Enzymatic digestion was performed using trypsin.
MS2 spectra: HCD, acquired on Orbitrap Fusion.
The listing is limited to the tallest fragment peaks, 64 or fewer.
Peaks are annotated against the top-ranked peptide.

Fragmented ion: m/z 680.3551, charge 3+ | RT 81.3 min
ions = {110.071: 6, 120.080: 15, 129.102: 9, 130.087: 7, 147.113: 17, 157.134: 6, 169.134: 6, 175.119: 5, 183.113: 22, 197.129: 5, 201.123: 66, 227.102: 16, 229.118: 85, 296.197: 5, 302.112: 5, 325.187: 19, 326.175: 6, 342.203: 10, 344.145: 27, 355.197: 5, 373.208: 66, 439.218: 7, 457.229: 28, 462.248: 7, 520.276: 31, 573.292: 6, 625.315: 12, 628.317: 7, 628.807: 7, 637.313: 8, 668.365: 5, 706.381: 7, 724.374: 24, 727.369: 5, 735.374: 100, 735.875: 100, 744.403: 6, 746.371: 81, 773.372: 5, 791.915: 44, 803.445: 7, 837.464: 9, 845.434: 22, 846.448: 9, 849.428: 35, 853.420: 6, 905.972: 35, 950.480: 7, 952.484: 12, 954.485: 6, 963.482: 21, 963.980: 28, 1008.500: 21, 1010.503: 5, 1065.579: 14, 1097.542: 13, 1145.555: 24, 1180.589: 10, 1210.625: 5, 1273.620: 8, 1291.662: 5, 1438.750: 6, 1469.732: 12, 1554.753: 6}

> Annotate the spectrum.
147.113	y(1) +K
373.208	y(3) +PE
520.276	y(4) +F
746.371	y(6) +PE
845.434	y(7) +V
1008.500	y(8) +Y
1145.555	y(9) +H
1273.620	y(10) +Q
637.313	y(10)++
1469.732	y(12) +PV
735.374	y(12)++
791.915	y(13)++ +L
849.428	y(14)++ +D
905.972	y(15)++ +L
963.482	y(16)++ +D
229.118	b(2) +LD
342.203	b(3) +L
457.229	b(4) +D
129.102	y(1)-H2O
130.087	y(1)-NH3
355.197	y(3)-H2O
954.485	y(16)-H2O++
439.218	b(4)-H2O
201.123	a(2)
169.134	internal-PV-CO
197.129	internal-PV
227.102	internal-PE
325.187	internal-PVQ
344.145	internal-DLD
462.248	internal-PVQH
724.374	internal-PVQHYV
110.071	Imm-H
120.080	Imm-F
735.875	y(12)++ iso1
963.980	y(16)++ iso1

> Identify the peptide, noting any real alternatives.
LDLDLPVQHYVPEFPEK
Confidence in the match: very high

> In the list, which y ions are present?
y1, y3, y4, y6, y7, y8, y9, y10, y12, y13, y14, y15 and y16.

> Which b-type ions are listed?
b2, b3 and b4.